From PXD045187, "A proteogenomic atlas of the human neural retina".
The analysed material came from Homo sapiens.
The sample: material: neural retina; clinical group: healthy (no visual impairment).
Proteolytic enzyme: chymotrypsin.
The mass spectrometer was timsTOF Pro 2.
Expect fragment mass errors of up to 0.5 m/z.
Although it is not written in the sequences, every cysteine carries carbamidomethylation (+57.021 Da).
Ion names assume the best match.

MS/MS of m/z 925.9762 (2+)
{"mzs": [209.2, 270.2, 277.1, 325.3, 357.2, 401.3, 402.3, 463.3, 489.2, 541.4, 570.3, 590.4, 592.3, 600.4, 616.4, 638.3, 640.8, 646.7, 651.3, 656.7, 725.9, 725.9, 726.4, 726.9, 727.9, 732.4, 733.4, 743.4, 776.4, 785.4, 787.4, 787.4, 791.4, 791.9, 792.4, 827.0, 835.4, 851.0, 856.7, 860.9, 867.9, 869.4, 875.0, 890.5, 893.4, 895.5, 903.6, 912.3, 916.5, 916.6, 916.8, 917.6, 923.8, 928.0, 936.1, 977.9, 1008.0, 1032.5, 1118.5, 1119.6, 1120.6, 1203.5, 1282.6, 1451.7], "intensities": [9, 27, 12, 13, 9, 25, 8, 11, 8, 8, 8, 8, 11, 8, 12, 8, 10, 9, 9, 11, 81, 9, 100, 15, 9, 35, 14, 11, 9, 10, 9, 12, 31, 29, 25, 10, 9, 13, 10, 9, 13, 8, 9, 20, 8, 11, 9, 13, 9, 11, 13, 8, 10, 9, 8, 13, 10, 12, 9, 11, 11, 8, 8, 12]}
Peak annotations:
- y14++, 725.9
- b7, 732.4
- y15++ or a8, 791.4
- b3, 270.2
- b4, 401.3
- y8 or b9, 890.5
- b7 iso1, 733.4
- y10, 1032.5
- y11, 1119.6
- y7-H2O, 743.4
- a6, 541.4
- y12, 1282.6
- y17++, 869.4
- b4 iso1, 402.3
What it could be:
- LGVMPAYSAAEDALTTKL (prob. 0.90)
Theoretical neutral mass: 1849.9496 Da
Precursor error: -6.3 ppm
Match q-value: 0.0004
Source protein: Ketimine reductase mu-crystallin (CRYM, Q14894)
Species: Homo sapiens
Precursor neutral mass: 1849.938 Da